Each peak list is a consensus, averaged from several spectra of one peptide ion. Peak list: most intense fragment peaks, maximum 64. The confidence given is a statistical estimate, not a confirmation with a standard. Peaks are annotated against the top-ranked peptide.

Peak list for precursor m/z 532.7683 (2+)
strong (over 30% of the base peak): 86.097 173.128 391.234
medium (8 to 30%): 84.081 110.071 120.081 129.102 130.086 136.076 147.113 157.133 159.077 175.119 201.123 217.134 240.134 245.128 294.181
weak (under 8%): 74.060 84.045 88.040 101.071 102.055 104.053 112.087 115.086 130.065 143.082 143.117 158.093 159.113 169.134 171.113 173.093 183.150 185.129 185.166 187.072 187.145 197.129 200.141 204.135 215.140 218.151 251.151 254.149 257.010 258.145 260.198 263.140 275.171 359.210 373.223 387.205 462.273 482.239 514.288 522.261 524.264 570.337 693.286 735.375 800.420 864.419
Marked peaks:
y1: 147.11
y2: 260.20
y4: 522.26
y6: 735.38
y7: 864.42
b2: 201.12
y1-H2O: 129.10
y1-NH3: 130.09
y7-CH4SO: 800.42
a2: 173.13
p-NH3²⁺: 524.26
imm(E-H2O): 84.05
imm(K-NH3): 84.08
imm(L/I): 86.10
imm(D): 88.04
imm(E): 102.06
imm(M): 104.05
Best match: SIENVDM[Oxidation]LK
Conf.: firm, 99%
Elemental formula: C44H77N11O17S | Backbone bonds with an ion: 5 of 8 | Source protein: Sodium/proline symporter (putP, P07117)

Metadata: Derived from Escherichia coli. Fragmentation was carried out by HCD.